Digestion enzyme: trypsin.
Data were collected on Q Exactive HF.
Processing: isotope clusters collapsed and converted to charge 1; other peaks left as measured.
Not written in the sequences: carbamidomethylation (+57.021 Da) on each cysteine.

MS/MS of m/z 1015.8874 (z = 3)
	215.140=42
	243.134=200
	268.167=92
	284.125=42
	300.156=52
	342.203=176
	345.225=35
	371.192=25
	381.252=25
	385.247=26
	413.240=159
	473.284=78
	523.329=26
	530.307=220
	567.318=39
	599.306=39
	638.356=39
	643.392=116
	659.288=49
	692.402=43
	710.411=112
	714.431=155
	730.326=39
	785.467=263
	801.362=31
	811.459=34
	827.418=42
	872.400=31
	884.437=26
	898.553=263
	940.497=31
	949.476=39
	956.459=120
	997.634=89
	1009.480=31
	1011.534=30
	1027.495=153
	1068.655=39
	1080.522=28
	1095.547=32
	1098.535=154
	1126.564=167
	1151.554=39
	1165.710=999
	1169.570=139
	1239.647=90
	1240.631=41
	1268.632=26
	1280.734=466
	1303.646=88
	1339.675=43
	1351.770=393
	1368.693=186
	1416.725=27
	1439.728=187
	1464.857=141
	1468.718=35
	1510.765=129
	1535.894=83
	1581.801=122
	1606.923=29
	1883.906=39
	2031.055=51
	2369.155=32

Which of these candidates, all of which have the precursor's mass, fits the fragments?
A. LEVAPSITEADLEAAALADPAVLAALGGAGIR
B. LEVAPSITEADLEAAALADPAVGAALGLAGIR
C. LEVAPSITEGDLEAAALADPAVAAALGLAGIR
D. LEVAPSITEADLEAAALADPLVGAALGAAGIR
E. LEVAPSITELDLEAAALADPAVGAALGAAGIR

Answer: A
Matched b and y ions per candidate: 27 for A, 23 for B, 7 for C, 21 for D and 7 for E.

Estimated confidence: 99%
Fragment annotation: 345.225 [y3]; 473.284 [y5]; 530.307 [y6]; 643.392 [y7]; 714.431 [y8]; 785.467 [y9]; 898.553 [y10]; 1068.655 [y12]; 1165.710 [y13]; 1280.734 [y14]; 1351.770 [y15]; 1464.857 [y16]; 1535.894 [y17]; 1606.923 [y18]; 243.134 [b2]; 342.203 [b3]; 413.240 [b4]; 710.411 [b7]; 811.459 [b8]; 940.497 [b9]; 1011.534 [b10]; 1126.564 [b11]; 1239.647 [b12]; 1368.693 [b13]; 1439.728 [b14]; 1510.765 [b15]; 1581.801 [b16]; 692.402 [b7-H2O]; 215.140 [a2]; 385.247 [a4]; 268.167 [internal VAP]; 284.125 [internal ADP]; 300.156 [internal EVA]; 371.192 [internal ALAD]; 381.252 [internal PAVL]; 523.329 [internal PAVLAA]; 599.306 [internal PSITEA]